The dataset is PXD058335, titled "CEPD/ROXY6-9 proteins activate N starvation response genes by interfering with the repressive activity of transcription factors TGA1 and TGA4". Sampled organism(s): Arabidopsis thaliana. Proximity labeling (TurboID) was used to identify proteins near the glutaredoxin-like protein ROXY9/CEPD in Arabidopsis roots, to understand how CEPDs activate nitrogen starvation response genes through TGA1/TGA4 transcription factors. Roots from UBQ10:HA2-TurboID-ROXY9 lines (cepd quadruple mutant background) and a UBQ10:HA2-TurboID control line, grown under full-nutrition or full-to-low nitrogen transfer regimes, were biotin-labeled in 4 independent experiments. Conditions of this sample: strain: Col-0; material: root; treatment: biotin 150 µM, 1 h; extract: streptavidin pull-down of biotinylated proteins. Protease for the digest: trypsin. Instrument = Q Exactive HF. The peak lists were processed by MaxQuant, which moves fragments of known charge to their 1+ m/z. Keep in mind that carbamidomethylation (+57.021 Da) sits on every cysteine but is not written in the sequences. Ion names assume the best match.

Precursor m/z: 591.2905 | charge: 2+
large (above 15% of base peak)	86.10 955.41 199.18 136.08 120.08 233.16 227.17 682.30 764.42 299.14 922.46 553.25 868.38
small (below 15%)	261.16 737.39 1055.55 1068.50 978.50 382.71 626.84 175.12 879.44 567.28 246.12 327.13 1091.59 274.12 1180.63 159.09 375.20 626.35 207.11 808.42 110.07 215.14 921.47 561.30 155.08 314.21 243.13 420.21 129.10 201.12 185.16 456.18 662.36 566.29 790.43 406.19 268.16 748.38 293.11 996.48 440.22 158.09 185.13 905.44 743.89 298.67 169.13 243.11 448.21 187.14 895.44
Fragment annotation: [(175.12, "y1+"), (406.19, "y3+"), (553.25, "y4+"), (682.30, "y5+"), (868.38, "y6+"), (955.41, "y7+"), (1068.50, "y8+"), (227.17, "b2+"), (314.21, "b3+"), (158.09, "y1-NH3+"), (199.18, "a2+"), (201.12, "int. LS"), (246.12, "int. SW-CO"), (274.12, "int. SW"), (86.10, "imm(L/I)"), (120.08, "imm(F)"), (159.09, "imm(W)")]
Best candidate: ILSWEFCAR
Confidence in the match: confident
Bond coverage: 7 of 8
Precursor neutral mass: 1180.566 Da